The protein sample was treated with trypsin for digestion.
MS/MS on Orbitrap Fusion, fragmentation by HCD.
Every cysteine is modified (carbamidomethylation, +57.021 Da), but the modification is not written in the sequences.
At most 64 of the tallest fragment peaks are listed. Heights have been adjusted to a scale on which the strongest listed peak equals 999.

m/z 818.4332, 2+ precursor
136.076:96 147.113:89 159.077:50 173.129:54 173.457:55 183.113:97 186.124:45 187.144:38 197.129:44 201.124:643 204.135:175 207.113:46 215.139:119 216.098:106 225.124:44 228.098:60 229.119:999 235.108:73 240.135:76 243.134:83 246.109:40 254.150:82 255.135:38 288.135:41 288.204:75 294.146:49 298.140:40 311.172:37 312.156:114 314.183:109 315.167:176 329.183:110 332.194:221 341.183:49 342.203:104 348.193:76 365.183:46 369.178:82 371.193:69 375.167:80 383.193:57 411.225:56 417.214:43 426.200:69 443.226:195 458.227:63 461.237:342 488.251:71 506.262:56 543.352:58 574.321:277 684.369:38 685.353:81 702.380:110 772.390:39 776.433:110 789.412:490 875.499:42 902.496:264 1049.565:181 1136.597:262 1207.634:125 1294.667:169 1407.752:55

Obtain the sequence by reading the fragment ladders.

The precursor has m/z 818.4332 and charge 2+, which gives a neutral mass of 1634.852 Da.

y series, read from the C-terminus, starting from water plus a proton (19.018):
y1 147.113: +128.095 = K
y2 204.135: +57.022 = G
y3 332.194: +128.059 = Q
y4 461.237: +129.043 = E
y5 574.321: +113.084 = L/I
y6 702.380: +128.059 = Q
y7 789.412: +87.032 = S
y8 902.496: +113.084 = L/I
y9 1049.565: +147.069 = F
y10 1136.597: +87.032 = S
y11 1207.634: +71.037 = A
y12 1294.667: +87.033 = S
y13 1407.752: +113.085 = L/I
Delta mass, final y ion to intact peptide (MH+): 228.11 = a gap (could be D + L/I, or E + V, or M + P, in either order)

b series from the N-terminal end, starting value H+ (1.007):
b2 229.119: +228.112 = a gap (could be D + L/I, or E + V, or M + P, in either order)
b3 342.203: +113.084 = L/I

Together the steps give <gap 228.112>LSASFLSQLEQGK, with each open stretch written as its mass. L is written for L/I.

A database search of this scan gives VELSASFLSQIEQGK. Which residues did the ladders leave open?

VE accounts for the 228.112 gap (calc. 228.111).
Its calculated mass is 1634.852 Da, and the precursor gives 1634.852.

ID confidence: 99%
Interpreted peaks: 147.11 (y1), 159.08 (SA internal), 186.12 (y2-H2O), 201.12 (a2), 204.14 (y2), 207.11 (SF-CO internal), 215.14 (EL-CO internal), 216.10 (SQ internal), 225.12 (EL-H2O internal), 228.10 (SAS-H2O internal), 229.12 (b2), 235.11 (SF internal), 243.13 (EL internal), 246.11 (SAS internal), 311.17 (LSQ-H2O internal), 314.18 (y3-H2O), 315.17 (y3-NH3), 329.18 (LSQ internal), 332.19 (y3), 342.20 (b3), 348.19 (SFL internal), 371.19 (QIE internal), 411.23 (b4-H2O), 443.23 (y4-H2O), 458.23 (SQIE internal), 461.24 (y4), 574.32 (y5), 684.37 (y6-H2O), 685.35 (y6-NH3), 702.38 (y6), 772.39 (y7-NH3), 789.41 (y7), 902.50 (y8), 1049.57 (y9), 1136.60 (y10), 1207.63 (y11), 1294.67 (y12), 1407.75 (y13)